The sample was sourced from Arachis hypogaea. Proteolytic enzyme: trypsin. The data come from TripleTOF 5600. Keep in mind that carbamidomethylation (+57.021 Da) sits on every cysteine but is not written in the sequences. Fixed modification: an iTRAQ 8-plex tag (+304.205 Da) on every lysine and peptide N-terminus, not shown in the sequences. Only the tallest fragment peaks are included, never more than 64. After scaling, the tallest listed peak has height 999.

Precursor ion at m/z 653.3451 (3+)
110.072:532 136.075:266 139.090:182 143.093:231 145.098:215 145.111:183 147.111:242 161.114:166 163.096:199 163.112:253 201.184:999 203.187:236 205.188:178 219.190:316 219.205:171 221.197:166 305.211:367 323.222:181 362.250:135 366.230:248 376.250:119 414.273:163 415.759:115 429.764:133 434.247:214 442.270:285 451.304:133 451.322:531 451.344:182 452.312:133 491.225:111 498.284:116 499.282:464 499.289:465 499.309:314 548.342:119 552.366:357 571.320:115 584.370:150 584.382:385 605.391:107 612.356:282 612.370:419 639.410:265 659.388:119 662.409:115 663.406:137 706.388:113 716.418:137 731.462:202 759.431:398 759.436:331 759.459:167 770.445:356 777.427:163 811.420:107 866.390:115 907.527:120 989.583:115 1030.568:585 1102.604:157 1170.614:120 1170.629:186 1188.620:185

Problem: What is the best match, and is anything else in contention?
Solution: HGIFVGDASMSTK
Estimated confidence: 0.99
Next best: none in contention

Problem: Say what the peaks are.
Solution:
110.072  imm. H
305.211  intact tag
414.273  a1+
429.764  b5++
442.270  b1+
451.322  y1+
499.289  b2+
552.366  y2+
584.382  a3+
612.370  b3+
639.410  y3+
759.436  b4+
770.445  y4+
1030.568  b7+
1170.614  b9-H2O+
1188.620  b9+